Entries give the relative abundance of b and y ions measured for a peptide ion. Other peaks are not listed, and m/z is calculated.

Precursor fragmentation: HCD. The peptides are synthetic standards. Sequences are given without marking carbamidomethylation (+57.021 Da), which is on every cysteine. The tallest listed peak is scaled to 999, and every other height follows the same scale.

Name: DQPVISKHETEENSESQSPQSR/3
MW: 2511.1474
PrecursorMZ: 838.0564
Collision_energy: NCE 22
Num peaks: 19
244.093 400 b2
440.214 70 b4
487.262 260 y4
574.294 200 y5
697.333 80 b12++
702.353 100 y6
754.355 100 b13++
789.385 240 y7
797.871 100 b14++
862.392 200 b15++
918.428 140 y8
969.937 100 b17++
980.436 120 y17++
1005.460 120 y9
1013.453 110 b18++
1036.978 230 y18++
1086.512 70 y19++
1119.503 110 y10
1135.038 999 y20++

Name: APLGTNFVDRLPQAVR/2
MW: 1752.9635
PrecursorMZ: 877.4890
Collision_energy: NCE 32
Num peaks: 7
169.097 250 b2
175.119 999 y1
570.336 500 y5
683.420 500 y6
839.521 749 y7
915.457 500 b9
1579.859 250 b15

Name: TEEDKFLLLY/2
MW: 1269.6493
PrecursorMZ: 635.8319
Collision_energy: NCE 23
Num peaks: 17
182.081 400 y1
231.098 270 b2
295.165 420 y2
360.140 30 b3
408.249 50 y3
432.211 10 b7++
475.167 30 b4
488.753 270 b8++
545.295 430 b9++
603.262 30 b5
750.330 30 b6
796.497 20 y6
863.415 190 b7
911.524 60 y7
976.499 999 b8
1040.566 320 y8
1089.583 450 b9

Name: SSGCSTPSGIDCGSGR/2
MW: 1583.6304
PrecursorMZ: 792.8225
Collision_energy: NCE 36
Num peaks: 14
175.071 50 b2
175.119 30 y1
232.140 20 y2
376.194 40 y4
392.123 50 b4
503.225 60 y10++
536.225 260 y5
651.252 130 y6
764.336 30 y7
821.357 110 y8
908.389 110 y9
1005.442 999 y10
1106.490 90 y11
1193.521 120 y12

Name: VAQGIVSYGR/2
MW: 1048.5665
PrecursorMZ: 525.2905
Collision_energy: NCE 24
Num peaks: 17
171.113 260 b2
232.140 60 y2
291.156 10 y5++
299.171 360 b3
356.193 160 b4
395.204 120 y3
440.238 749 y8++
469.277 230 b5
475.756 200 y9++
482.236 529 y4
568.345 60 b6
581.304 959 y5
655.377 10 b7
694.388 190 y6
751.410 999 y7
879.468 320 y8
950.505 110 y9

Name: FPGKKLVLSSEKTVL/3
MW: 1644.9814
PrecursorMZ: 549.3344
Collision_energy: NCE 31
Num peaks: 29
132.102 656 y1
231.170 281 y2
245.128 343 b2
336.216 62 b6++
382.213 62 y7++
385.750 406 b7++
430.245 94 b4
438.755 62 y8++
442.292 593 b8++
460.313 156 y4
485.808 187 b9++
529.324 62 b10++
558.340 94 b5
589.356 187 y5
593.845 156 b11++
608.879 62 y11++
657.893 406 b12++
671.424 156 b6
676.388 437 y6
701.437 562 y13++
708.417 531 b13++
749.964 780 y14++
757.951 312 b14++
763.420 999 y7
770.492 312 b7
876.504 312 y8
883.576 94 b8
975.572 62 y9
1186.683 62 b11

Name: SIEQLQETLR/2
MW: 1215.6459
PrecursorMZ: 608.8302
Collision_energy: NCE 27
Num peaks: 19
175.119 130 y1
201.123 519 b2
288.203 120 y2
323.680 30 y5++
330.166 150 b3
380.222 70 y6++
389.251 230 y3
444.251 70 y7++
458.225 180 b4
508.772 140 y8++
518.293 460 y4
565.314 10 y9++
571.309 120 b5
646.352 869 y5
699.367 10 b6
759.436 719 y6
828.410 10 b7
887.495 539 y7
1016.537 999 y8

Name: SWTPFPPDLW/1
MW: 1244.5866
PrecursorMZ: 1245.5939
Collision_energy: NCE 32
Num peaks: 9
205.097 20 y1
274.119 30 b2
318.181 30 y2
375.166 20 b3
530.261 90 y4
627.314 999 y5
774.382 10 y6
871.435 20 y7
972.483 10 y8

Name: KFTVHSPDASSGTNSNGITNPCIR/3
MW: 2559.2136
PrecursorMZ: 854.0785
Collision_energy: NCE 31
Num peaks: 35
175.119 180 y1
273.147 40 y4++
276.171 20 b2
288.203 50 y2
448.234 40 y3
456.732 30 b8++
476.287 40 b4
492.251 30 b9++
535.767 40 b10++
545.286 769 y4
579.283 40 b11++
607.794 30 b12++
613.346 160 b5
658.318 80 b13++
659.329 410 y5
700.378 190 b6
715.339 100 b14++
758.855 60 b15++
760.377 999 y6
815.876 40 b16++
844.387 110 b17++
873.461 160 y7
912.457 80 b8
930.483 500 y8
983.495 80 b9
1044.526 270 y9
1070.526 80 b10
1131.557 240 y10
1157.559 50 b11
1214.580 60 b12
1245.600 130 y11
1315.628 50 b13
1346.648 30 y12
1403.670 40 y13
1429.671 40 b14

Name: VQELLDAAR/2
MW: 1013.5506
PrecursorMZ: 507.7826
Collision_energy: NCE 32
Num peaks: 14
175.119 70 y1
228.134 420 b2
246.156 30 y2
317.193 250 y3
329.698 10 y6++
357.177 150 b3
432.220 250 y4
458.248 20 y8++
470.261 20 b4
545.304 310 y5
658.388 340 y6
769.409 90 b7
787.431 999 y7
915.489 60 y8

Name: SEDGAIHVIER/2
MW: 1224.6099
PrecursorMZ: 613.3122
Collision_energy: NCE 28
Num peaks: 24
175.119 150 y1
217.082 240 b2
304.162 100 y2
327.190 190 y5++
332.109 100 b3
383.732 110 y6++
389.130 70 b4
417.246 240 y3
419.251 60 y7++
447.761 539 y8++
460.167 240 b5
505.275 629 y9++
516.314 340 y4
569.796 110 y10++
573.251 70 b6
653.373 999 y5
710.310 150 b7
766.457 509 y6
809.379 130 b8
837.494 100 y7
894.516 230 y8
922.463 50 b9
1009.543 490 y9
1051.505 70 b10

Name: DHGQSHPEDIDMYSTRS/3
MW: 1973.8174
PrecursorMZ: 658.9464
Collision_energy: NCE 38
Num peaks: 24
106.050 80 y1
253.093 999 b2
262.151 40 y2
310.115 150 b3
331.636 70 b6++
363.199 70 y3
438.173 160 b4
444.683 160 b8++
450.231 250 y4
502.197 240 b9++
525.205 160 b5
558.739 40 b10++
613.294 340 y5
616.252 180 b11++
657.288 110 y11++
662.264 210 b6
725.817 50 y12++
744.334 629 y6
859.361 559 y7
861.873 90 y15++
972.445 230 y8
1087.472 320 y9
1216.515 160 y10
1313.568 280 y11